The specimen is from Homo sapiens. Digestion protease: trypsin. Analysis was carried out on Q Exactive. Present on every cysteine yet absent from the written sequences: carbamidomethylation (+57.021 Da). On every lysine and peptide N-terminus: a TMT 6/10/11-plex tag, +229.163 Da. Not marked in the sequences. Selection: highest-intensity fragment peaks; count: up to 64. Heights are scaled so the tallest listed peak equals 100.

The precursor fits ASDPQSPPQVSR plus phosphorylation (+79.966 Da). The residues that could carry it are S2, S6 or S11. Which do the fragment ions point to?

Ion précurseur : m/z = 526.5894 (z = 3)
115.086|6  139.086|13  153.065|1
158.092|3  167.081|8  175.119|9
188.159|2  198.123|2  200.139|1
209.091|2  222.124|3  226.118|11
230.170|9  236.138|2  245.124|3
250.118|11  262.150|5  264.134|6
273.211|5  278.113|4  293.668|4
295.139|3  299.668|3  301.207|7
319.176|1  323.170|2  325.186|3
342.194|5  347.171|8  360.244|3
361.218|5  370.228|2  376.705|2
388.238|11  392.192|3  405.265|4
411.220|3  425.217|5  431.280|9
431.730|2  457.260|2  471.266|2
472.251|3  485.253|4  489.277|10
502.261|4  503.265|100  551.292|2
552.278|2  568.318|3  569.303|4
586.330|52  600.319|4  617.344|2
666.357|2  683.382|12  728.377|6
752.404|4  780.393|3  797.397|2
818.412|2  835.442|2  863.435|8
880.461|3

Site = S6; peptide = ASDPQS[Phospho]PPQVSR. S6, not S2, is consistent with b2 at 388.238, b3 at 503.265 and b5 at 728.377. y4 at 489.277, y5 at 586.330 and y6 at 683.382 will fit S6 but will not fit S11.

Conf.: very high, 99%
Fragment matches: {"y1": 175.119, "y2": 262.150, "y3": 361.218, "y4": 489.277, "y5": 586.330, "y5²⁺": 293.668, "y6": 683.382, "y6²⁺": 342.194, "b1": 301.207, "b2": 388.238, "b3": 503.265, "b4": 600.319, "b5": 728.377, "y1-NH3": 158.092, "y2-NH3": 245.124, "y4-H2O": 471.266, "y4-NH3": 472.251, "y4-H2O²⁺": 236.138, "y5-H2O": 568.318, "y5-NH3": 569.303, "y6-NH3": 666.357, "y7-H3PO4": 752.404, "y7-H3PO4²⁺": 376.705, "y8-H3PO4": 880.461, "b2-H2O": 370.228, "b3-H2O": 485.253, "b6-H3PO4": 797.397, "a1": 273.211, "a2": 360.244, "int PQ-CO": 198.123, "int PQ": 226.118, "int PPQ": 323.170, "int PQV": 325.186, "whole tag": 230.170}